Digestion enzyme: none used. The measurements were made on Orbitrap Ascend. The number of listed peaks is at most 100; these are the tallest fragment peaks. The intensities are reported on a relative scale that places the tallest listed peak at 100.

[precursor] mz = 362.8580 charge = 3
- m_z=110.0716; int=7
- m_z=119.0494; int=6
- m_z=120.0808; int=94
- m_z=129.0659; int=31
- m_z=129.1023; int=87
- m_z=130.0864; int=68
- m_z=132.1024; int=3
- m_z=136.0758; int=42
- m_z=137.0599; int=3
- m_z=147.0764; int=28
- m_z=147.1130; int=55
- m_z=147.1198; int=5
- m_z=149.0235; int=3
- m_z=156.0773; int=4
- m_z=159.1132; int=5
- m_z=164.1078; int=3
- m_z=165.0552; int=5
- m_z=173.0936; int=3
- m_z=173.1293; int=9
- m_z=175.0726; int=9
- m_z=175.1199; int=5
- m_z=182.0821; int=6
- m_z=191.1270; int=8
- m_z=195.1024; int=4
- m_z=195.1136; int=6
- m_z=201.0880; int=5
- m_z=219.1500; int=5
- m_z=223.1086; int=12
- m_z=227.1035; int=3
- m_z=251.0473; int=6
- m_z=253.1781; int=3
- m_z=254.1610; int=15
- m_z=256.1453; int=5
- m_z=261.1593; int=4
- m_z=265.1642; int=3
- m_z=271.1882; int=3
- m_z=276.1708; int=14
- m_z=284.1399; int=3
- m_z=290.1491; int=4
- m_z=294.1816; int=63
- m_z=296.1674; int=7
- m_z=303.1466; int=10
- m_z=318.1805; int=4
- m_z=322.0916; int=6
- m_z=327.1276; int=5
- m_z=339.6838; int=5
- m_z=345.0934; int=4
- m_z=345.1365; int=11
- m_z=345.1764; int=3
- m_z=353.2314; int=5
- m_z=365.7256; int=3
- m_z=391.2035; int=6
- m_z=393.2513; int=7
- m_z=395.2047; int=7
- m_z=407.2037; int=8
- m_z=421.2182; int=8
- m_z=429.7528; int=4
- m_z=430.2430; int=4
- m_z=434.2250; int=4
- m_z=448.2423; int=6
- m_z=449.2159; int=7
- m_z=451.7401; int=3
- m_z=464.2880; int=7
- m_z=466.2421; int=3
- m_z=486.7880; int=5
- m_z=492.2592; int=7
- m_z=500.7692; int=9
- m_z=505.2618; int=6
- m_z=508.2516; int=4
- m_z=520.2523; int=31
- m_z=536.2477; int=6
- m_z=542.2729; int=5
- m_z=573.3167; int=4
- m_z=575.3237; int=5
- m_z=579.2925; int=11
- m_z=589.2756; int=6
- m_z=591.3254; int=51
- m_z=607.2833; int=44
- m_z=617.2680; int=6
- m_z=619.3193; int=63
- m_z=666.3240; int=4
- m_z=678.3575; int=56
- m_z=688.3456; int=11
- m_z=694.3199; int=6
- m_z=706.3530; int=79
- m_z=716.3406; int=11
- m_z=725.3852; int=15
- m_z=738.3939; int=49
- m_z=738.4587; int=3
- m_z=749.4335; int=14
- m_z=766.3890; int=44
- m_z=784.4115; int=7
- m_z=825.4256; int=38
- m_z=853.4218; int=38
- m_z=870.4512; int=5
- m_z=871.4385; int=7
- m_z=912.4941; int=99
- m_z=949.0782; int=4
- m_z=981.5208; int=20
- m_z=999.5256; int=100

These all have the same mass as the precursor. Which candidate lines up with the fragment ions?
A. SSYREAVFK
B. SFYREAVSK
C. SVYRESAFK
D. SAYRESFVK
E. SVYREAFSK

A, peptide SSYREAVFK.

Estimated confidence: 99%
Identified fragments:
mz,ion
120.0808,immonium F
129.1023,y1-H2O
130.0864,y1-NH3
136.0758,immonium Y
147.0764,a2
147.1130,y1
175.0726,b2
276.1708,y2-H2O
294.1816,y2
318.1805,internal-AVF
393.2513,y3
407.2037,internal-SYR
448.2423,y7-NH3^2
449.2159,internal-YRE
464.2880,y4
520.2523,internal-YREA
536.2477,internal-SYRE
575.3237,y5-H2O
666.3240,a6
694.3199,b6
749.4335,y6
912.4941,y7
981.5208,y8-H2O
999.5256,y8